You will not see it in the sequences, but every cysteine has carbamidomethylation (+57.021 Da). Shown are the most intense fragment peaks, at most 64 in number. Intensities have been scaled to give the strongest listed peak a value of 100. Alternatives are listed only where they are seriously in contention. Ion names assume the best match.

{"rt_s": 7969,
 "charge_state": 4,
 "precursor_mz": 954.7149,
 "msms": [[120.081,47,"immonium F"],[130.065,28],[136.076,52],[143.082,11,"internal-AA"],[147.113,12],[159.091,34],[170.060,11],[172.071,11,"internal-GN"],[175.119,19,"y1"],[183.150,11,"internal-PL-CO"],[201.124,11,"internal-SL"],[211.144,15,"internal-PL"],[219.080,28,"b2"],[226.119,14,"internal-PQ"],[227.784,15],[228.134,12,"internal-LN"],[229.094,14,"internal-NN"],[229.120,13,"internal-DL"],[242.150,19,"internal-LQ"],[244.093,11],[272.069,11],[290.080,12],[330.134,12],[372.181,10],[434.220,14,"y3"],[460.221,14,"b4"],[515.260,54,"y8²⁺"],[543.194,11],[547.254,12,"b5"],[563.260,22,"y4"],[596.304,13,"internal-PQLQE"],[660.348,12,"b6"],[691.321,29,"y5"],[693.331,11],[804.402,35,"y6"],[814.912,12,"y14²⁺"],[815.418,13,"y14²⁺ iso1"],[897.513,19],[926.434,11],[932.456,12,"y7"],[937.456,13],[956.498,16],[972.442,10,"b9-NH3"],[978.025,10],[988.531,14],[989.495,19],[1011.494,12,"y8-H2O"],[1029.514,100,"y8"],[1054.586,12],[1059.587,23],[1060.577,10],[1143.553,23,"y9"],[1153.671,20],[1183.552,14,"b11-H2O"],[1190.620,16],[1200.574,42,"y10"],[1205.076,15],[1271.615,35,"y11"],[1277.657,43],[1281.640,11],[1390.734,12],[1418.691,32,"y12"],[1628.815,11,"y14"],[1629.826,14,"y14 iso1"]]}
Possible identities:
1. SMLQSLSQNPDLAAQMMLNNPLFAGNPQLQEQMR 0.90
PTMs: none
Calculated monoisotopic mass: 3814.8263 Da
Precursor error: +1.1 ppm
Backbone bonds with an ion: 16 of 33
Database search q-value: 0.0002
From protein: Ubiquilin-1 (Ubqln1, Q8R317)
Location: 396-429
Taxon: Mus musculus
Observed mass: 3814.830 Da
Residues the ladder does not order: S1-M2, L3-Q4, S7-N20, P21-L22, Q32-M33

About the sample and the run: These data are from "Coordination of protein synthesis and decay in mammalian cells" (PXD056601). The sample material stems from Mus musculus. The study asks how changes in global protein synthesis rates alter protein degradation and dilution rates in mammalian cells. It combines live-cell imaging and modelling with label-free proteomics of mouse fibroblasts (NIH/3T3) and mouse embryonic stem cells (CGR8) treated with cycloheximide or DMSO vehicle. The peptides result from digestion with trypsin. MS2 spectra: HCD, acquired on Orbitrap Exploris 480.